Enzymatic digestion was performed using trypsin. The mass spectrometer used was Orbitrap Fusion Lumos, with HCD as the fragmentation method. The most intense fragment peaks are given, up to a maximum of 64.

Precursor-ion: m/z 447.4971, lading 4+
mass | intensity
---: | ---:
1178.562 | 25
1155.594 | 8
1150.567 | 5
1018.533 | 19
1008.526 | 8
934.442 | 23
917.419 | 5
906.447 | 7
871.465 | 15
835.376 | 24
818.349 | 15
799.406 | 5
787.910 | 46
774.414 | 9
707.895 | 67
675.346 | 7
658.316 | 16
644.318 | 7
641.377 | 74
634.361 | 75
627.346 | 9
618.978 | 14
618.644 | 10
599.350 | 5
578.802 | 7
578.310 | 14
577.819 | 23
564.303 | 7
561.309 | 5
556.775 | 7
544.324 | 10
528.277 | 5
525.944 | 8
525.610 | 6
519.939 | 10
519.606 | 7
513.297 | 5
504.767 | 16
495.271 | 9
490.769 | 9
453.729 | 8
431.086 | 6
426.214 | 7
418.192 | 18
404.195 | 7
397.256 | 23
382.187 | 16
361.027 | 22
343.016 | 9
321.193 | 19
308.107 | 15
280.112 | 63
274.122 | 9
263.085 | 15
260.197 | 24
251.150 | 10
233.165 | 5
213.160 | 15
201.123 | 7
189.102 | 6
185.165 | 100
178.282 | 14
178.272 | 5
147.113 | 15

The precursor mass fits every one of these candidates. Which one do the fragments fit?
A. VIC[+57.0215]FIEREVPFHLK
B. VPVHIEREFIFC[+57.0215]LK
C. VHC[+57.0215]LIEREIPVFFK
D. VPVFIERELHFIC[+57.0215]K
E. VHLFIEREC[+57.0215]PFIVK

Candidate A, VIC[+57.0215]FIEREVPFHLK. Totals of matched b and y ions: 13 for A, 2 for B, 1 for C, 1 for D and 1 for E.

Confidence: 99%
Assigned peaks: {"y1": 147.113, "a2": 185.165, "b2": 213.160, "HL internal": 251.150, "y2": 260.197, "IC[+57.0215] internal": 274.122, "C[+57.0215]F-CO internal": 280.112, "C[+57.0215]F internal": 308.107, "y5++": 321.193, "PFH internal": 382.187, "y3": 397.256, "PFHL internal": 495.271, "y8++": 513.297, "y12+++": 525.610, "y12+++ 13C": 525.944, "IERE internal": 528.277, "y4": 544.324, "y9++": 577.819, "y10++": 634.361, "y5": 641.377, "y11++": 707.895, "y12++": 787.910}